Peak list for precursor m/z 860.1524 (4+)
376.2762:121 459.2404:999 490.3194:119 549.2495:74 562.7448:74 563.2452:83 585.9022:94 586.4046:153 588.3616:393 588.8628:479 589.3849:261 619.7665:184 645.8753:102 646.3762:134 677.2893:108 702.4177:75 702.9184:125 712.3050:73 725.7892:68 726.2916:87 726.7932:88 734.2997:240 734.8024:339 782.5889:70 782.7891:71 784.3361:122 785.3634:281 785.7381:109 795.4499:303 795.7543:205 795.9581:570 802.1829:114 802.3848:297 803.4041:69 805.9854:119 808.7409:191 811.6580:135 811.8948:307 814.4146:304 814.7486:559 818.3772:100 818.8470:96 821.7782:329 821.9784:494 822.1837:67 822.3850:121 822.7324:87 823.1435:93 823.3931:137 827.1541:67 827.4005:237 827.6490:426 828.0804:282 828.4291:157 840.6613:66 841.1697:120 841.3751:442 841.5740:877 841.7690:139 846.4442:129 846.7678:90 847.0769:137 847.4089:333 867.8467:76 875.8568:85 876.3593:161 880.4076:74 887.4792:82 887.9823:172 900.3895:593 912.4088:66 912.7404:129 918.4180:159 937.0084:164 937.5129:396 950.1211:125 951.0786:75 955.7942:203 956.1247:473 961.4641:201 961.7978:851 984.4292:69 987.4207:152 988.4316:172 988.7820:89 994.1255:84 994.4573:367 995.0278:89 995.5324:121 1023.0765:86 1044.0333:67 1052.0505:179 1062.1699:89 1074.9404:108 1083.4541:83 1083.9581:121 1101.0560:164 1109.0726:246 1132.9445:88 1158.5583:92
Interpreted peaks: 376.2762 y1, 490.3194 y2, 589.3849 y3, 588.3616 y6(2+), 645.8753 y7(2+), 702.4177 y8(2+), 795.4499 y9(2+), 459.2404 b2, 785.3634 b5, 900.3895 b6, 987.4207 b7, 562.7448 b8(2+), 619.7665 b9(2+), 734.2997 b11(2+), 887.4792 y11-H3PO4(2+), 937.0084 y12-H3PO4(2+), 725.7892 b11-NH3(2+), 875.8568 b14-H3PO4(2+), 563.2452 b8(2+) iso1, 588.8628 y6(2+) iso1, 646.3762 y7(2+) iso1, 702.9184 y8(2+) iso1, 726.2916 b11-NH3(2+) iso1, 726.7932 b11-NH3(2+) iso2, 734.8024 b11(2+) iso1, 795.9581 y9(2+) iso1, 876.3593 b14-H3PO4(2+) iso1, 887.9823 y11-H3PO4(2+) iso1, 988.4316 b7 iso1
Candidates:
- (+229.16)-NDPNDDSHNNDVS(+79.97)DWIDK(+229.16)NDVNK(+229.16) - 0.99
Mods: a TMT 6/10/11-plex tag on the N-terminus, phosphorylation on S13, a TMT 6/10/11-plex tag on K18 and a TMT 6/10/11-plex tag on K23; Molecular formula: C132[13C]12H221N37[15N]3O55P; Mass error: +0.8 ppm; Cleavages seen: 14 of 22; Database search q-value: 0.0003; Source protein: RNA-binding protein, putative (PF3D7_0723900, Q8IBL4)

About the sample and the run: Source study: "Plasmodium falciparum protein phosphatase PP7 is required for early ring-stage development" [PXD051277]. The sample was taken from Plasmodium falciparum 3D7. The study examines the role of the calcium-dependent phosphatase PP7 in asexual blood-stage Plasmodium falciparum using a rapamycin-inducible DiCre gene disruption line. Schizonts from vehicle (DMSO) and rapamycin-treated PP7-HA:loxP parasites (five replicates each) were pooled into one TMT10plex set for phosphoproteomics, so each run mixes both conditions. Conditions of this sample: strain: 3D7 DiCre PP7-HA:loxP; material: schizonts (saponin-lysed parasite pellet); medium: RPMI 1640 with Albumax II in human erythrocytes; extract: SMOAC phosphopeptide enrichment, basic reversed-phase fractionation; tmt channels: vehicle (DMSO) vs rapamycin-induced PP7 disruption, 5 each; fraction: fraction 4. Digestion protease: trypsin. The spectra come from Orbitrap Eclipse, and fragmentation was by CID.